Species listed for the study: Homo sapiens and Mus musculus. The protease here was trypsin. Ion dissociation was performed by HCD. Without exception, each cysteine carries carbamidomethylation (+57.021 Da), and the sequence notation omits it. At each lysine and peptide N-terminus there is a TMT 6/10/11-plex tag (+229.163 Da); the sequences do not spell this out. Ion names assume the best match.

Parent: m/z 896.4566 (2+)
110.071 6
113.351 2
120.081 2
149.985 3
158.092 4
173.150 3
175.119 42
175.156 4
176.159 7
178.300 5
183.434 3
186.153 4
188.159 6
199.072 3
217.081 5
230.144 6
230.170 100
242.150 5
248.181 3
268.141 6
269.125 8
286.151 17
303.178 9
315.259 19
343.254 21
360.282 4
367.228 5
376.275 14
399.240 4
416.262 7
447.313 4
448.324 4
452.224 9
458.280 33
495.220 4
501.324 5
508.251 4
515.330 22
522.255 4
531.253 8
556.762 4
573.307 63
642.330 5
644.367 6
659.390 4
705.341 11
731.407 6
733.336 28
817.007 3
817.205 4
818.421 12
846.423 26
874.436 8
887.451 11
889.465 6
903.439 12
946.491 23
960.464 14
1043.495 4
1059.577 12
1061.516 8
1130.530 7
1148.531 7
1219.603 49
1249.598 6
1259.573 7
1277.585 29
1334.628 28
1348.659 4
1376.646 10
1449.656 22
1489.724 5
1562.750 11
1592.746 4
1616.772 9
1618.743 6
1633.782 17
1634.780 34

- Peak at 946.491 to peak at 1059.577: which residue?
  The observed gap, 113.086, agrees with the residue mass of leucine or isoleucine (L/I), 113.084.

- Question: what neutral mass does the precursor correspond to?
  Computed: 1790.899 Da. Method: (m/z − 1.00728) × 2.

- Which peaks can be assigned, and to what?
  y1 +R = 175.119; y2 +Q = 303.178; y3 +I = 416.262; y4 +V = 515.330; y5 +E = 644.367; y6 +S = 731.407; y8 +GT = 889.465; y9 +G = 946.491; y10 +L = 1059.577; y11 +C = 1219.603; y12 +D = 1334.628; y13 +D = 1449.656; b1 +L = 343.254; b2 +D = 458.280; b3 +D = 573.307; b4 +C = 733.336; b5 +L = 846.423; b6 +G = 903.439; b7 +G = 960.464; b8 +T = 1061.516; b9 +S = 1148.531; b10 +E = 1277.585; b11 +V = 1376.646; b12 +I = 1489.724; y1-NH3 = 158.092; y2-NH3 = 286.151; y3-NH3 = 399.240; b8-H2O = 1043.495; b9-H2O = 1130.530; b10-H2O = 1259.573; a1 = 315.259; a4 = 705.341; a5 = 818.421; a10 = 1249.598; a11 = 1348.659; p-H2O^2+ = 887.451; internal SE-H2O = 199.072; internal SE = 217.081; internal IQ = 242.150; whole tag = 230.170

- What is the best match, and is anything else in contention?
  1. LDDCLGGTSEVIQR (prob. 99%)

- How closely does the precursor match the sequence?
  -2.7 ppm, based on a calculated m/z of 896.4591.